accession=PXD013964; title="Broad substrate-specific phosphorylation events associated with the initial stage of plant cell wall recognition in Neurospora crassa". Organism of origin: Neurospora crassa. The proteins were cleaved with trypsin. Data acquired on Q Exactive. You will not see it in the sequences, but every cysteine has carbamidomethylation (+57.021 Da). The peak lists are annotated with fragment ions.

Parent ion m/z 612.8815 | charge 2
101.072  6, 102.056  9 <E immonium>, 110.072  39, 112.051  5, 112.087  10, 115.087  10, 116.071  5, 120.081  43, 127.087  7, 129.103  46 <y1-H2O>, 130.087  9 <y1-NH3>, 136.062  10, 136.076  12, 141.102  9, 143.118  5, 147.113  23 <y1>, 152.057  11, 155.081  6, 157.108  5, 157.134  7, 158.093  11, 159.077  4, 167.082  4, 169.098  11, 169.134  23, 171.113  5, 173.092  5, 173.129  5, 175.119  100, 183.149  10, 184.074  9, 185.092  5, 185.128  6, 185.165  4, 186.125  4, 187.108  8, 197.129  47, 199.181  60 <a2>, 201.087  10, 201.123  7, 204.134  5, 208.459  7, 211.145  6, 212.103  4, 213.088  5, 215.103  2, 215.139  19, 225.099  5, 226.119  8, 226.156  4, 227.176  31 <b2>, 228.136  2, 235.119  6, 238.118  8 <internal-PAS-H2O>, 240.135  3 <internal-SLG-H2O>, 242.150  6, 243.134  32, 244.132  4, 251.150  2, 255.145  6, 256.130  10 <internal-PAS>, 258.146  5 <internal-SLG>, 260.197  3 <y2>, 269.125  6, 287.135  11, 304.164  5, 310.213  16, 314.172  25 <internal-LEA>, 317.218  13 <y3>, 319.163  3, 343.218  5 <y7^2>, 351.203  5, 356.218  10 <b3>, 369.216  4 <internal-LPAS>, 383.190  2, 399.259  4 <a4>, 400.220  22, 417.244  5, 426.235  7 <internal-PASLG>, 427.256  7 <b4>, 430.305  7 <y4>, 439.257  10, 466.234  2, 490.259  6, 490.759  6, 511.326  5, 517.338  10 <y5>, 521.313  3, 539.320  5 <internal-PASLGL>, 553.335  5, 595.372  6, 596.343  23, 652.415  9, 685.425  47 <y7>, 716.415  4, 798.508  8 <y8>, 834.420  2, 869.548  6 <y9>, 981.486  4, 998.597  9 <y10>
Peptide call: ILEALPASLGLK
Assignment confidence: very high
Precursor error: -0.4 ppm | Explained intensity: 33% | Bonds covered: 9 of 11 | Protein: homoisocitrate dehydrogenase (lys-7, Q7SH15) | Residues: 72-83 | Species: Neurospora crassa | Order taken from the database: P6-A7